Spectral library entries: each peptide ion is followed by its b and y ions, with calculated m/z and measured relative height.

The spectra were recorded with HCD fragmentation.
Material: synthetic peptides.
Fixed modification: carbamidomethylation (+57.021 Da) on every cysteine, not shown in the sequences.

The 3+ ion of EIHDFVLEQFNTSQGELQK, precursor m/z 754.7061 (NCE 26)
147.11 375 y1
243.13 125 b2
275.17 62 y2
388.26 187 y3
492.25 187 b8(2+)
502.75 62 y9(2+)
517.30 62 y4
556.27 312 b9(2+)
574.32 562 y5
576.29 250 y10(2+)
629.81 187 b10(2+)
642.29 187 b5
702.38 312 y6
737.35 624 b12(2+)
741.36 999 b6
789.41 812 y7
854.44 687 b7
890.46 749 y8
983.48 687 b8
1004.50 874 y9
1111.54 687 b9
1151.57 312 y10
1258.61 250 b10
1372.65 62 b11

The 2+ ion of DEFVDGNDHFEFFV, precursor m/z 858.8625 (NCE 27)
118.09 50 y1
245.08 999 b2
265.15 669 y2
392.15 789 b3
412.22 60 y3
491.21 120 b4
606.24 30 b5
653.25 60 b11(2+)
726.79 50 b12(2+)
736.83 20 y12(2+)
800.32 20 b13(2+)
825.39 30 y6
940.42 30 y7
1029.39 60 b9
1111.48 140 y9
1176.46 50 b10
1226.51 470 y10
1305.50 370 b11
1325.58 190 y11
1452.57 460 b12
1472.65 50 y12
1599.64 40 b13

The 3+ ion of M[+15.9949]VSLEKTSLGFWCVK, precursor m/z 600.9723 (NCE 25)
147.11 40 y1
247.11 200 b2
334.14 40 b3
370.18 30 y5(2+)
398.69 30 y6(2+)
406.21 40 y3
446.73 10 b8(2+)
455.24 30 y7(2+)
503.27 30 b9(2+)
531.78 10 b10(2+)
592.29 150 y4
605.31 10 b11(2+)
613.32 50 y10(2+)
677.84 70 y11(2+)
734.39 100 y12(2+)
739.36 80 y5
777.90 999 y13(2+)
796.38 340 y6
805.41 10 b7
827.44 100 y14(2+)
892.44 50 b8
909.47 60 y7
996.50 50 y8
1097.54 40 y9

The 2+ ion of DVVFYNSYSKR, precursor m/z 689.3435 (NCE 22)
175.12 60 y1
215.10 490 b2
303.21 20 y2
314.17 529 b3
390.25 50 y3
459.23 50 y7(2+)
461.24 190 b4
532.76 619 y8(2+)
553.31 60 y4
582.30 999 y9(2+)
624.30 70 b5
631.83 180 y10(2+)
640.34 130 y5
738.35 20 b6
754.38 340 y6
825.38 20 b7
917.45 460 y7
1064.52 559 y8
1163.58 150 y9

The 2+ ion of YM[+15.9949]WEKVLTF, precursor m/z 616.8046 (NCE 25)
166.09 559 y1
267.13 879 y2
311.11 719 b2
380.22 50 y3
427.20 40 b6(2+)
483.74 60 b7(2+)
497.19 90 b3
534.27 210 b8(2+)
535.27 120 y8(2+)
626.23 130 b4
736.42 200 y6
754.32 40 b5
853.39 240 b6
922.50 999 y7
966.48 649 b7
1067.52 240 b8
1069.54 60 y8

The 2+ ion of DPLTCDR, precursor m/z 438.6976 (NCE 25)
175.12 60 y1
213.09 240 b2
290.15 40 y2
326.17 150 b3
332.66 50 y5(2+)
381.18 410 y6(2+)
427.22 60 b4
450.18 300 y3
551.22 999 y4
664.31 569 y5
761.36 20 y6

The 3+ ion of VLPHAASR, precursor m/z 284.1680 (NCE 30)
175.12 140 y1
213.16 30 b2
262.15 30 y2
271.15 889 y5(2+)
319.67 160 y6(2+)
333.19 240 y3
404.23 999 y4
541.28 370 y5
638.34 30 y6

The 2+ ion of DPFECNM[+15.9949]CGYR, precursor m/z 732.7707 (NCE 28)
175.12 120 y1
213.09 410 b2
338.18 80 y2
360.16 430 b3
395.20 180 y3
488.68 130 y7(2+)
489.20 370 b4
553.20 20 y8(2+)
555.23 220 y4
626.73 200 y9(2+)
649.23 80 b5
675.26 470 y10(2+)
702.27 150 y5
763.27 40 b6
816.31 350 y6
910.31 40 b7
976.34 999 y7
1105.39 849 y8
1252.45 390 y9
1290.42 10 b10

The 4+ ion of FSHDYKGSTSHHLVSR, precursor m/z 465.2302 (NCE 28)
175.12 40 y1
235.11 100 b2
237.66 20 y4(2+)
262.15 70 y2
306.18 639 y5(2+)
341.85 10 y9(3+)
360.86 50 y10(3+)
361.22 320 y3
372.17 70 b3
374.71 90 y6(2+)
389.68 110 b6(2+)
403.55 130 y11(3+)
418.23 50 y7(2+)
457.91 999 y12(3+)
461.71 10 b8(2+)
462.21 150 b12(3+)
468.75 120 y8(2+)
474.30 460 y4
487.19 539 b4
496.25 130 y13(3+)
499.90 40 b13(3+)
512.27 110 y9(2+)
540.78 919 y10(2+)
541.94 639 y14(3+)
570.95 789 y15(3+)
604.83 100 y11(2+)
611.36 130 y5
624.28 180 b11(2+)
650.26 60 b5
686.36 50 y12(2+)
692.81 40 b12(2+)
743.87 70 y13(2+)
748.42 20 y6

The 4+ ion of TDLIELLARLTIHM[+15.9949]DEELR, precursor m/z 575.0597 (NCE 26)
175.12 10 y1
217.08 320 b2
288.20 60 y2
330.17 150 b3
443.25 20 b4
473.21 40 y7(2+)
500.59 20 y12(3+)
538.29 40 y13(3+)
575.98 80 y14(3+)
619.00 599 y15(3+)
656.69 699 y16(3+)
661.32 20 y5
694.39 999 y17(3+)
732.73 240 y18(3+)
750.39 30 y12(2+)
806.93 40 y13(2+)
808.35 30 y6
863.47 40 y14(2+)
927.99 70 y15(2+)

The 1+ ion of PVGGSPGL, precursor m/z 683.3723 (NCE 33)
189.12 30 y2
197.13 210 b2
254.15 110 b3
286.18 999 y3
311.17 110 b4
373.21 160 y4
398.20 609 b5
487.25 40 y6
495.26 60 b6
552.28 50 b7
586.32 40 y7

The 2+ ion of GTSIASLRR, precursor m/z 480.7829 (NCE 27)
159.08 193 b2
175.12 999 y1
246.11 215 b3
266.17 75 y4(2+)
301.69 140 y5(2+)
358.23 161 y6(2+)
359.19 107 b4
401.75 591 y7(2+)
444.30 64 y3
452.27 140 y8(2+)
531.34 290 y4
602.37 559 y5
715.46 107 y6
786.45 859 b8
802.49 107 y7

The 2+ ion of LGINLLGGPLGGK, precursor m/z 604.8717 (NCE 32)
147.11 20 y1
171.11 80 b2
204.13 50 y2
261.16 180 y3
284.20 70 b3
374.24 10 y4
398.24 280 b4
471.29 130 y5
511.32 150 b5
528.31 190 y6
585.34 999 y7
624.41 30 b6
698.42 799 y8
811.50 260 y9
925.55 400 y10
1038.63 20 y11
1095.65 80 y12